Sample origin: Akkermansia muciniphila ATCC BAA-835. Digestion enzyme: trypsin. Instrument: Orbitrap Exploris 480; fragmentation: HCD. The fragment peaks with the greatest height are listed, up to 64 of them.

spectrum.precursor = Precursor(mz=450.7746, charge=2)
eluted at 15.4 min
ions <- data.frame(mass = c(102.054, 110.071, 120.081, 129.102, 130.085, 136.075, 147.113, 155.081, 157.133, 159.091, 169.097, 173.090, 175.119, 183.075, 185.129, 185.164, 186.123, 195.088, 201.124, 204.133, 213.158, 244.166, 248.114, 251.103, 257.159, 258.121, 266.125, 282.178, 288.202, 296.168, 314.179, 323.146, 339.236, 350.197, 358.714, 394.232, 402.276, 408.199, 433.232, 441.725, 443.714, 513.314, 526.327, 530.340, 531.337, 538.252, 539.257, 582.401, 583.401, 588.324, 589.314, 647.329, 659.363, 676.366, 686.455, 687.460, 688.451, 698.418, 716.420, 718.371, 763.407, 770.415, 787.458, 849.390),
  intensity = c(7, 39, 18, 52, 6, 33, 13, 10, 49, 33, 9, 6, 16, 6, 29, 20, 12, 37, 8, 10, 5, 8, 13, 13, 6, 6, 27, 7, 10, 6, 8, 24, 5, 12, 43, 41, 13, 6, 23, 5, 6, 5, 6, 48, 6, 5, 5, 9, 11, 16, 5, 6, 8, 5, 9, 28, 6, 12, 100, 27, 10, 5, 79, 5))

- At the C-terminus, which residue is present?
  It is lysine (K).

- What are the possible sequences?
  IAWQVRK
How sure: almost certain

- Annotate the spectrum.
  147.113  y1 +K
530.340  y4 +QVR
716.420  y5 +W
358.714  y5^2
787.458  y6 +A
394.232  y6^2
185.129  b2 +IA
129.102  y1-H2O
130.085  y1-NH3
513.314  y4-NH3
257.159  y4-NH3^2
350.197  y5-NH3^2
157.133  a2
159.091  Imm-W

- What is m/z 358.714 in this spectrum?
  m/z: 358.714 | Ion: y5^2 | Description: the last 5 residues (WQVRK), charge 2+